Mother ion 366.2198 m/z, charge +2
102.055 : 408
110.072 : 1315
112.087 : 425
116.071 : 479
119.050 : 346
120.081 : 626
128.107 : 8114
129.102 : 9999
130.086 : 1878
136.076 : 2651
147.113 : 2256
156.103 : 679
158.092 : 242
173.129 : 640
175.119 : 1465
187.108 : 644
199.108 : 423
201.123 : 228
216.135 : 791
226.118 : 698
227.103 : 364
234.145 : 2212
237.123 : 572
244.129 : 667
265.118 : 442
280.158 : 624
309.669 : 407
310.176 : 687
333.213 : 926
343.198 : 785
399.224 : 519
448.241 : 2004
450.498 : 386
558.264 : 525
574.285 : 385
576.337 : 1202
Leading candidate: PSTLVSK 0.45; else LEGVVSK 0.15
The evidence is split between these peptides.
Measured neutral mass: 730.425 Da
Fragment annotation for the leading candidate:
102.055 : 408 none
110.072 : 1315 none
112.087 : 425 none
116.071 : 479 none
119.050 : 346 none
120.081 : 626 none
128.107 : 8114 none
129.102 : 9999 y1-H2O
130.086 : 1878 y1-NH3
136.076 : 2651 none
147.113 : 2256 y1
156.103 : 679 none
158.092 : 242 none
173.129 : 640 none
175.119 : 1465 none
187.108 : 644 none
199.108 : 423 none
201.123 : 228 none
216.135 : 791 y2-H2O
226.118 : 698 none
227.103 : 364 none
234.145 : 2212 y2
237.123 : 572 none
244.129 : 667 none
265.118 : 442 none
280.158 : 624 none
309.669 : 407 none
310.176 : 687 none
333.213 : 926 y3
343.198 : 785 none
399.224 : 519 b4
448.241 : 2004 none
450.498 : 386 none
558.264 : 525 none
574.285 : 385 none
576.337 : 1202 none

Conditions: Derived from Equus caballus. Sample details: material: synovial fluid; extract: ProteoMiner depleted. Digestion protease: trypsin. Recorded on Q Exactive.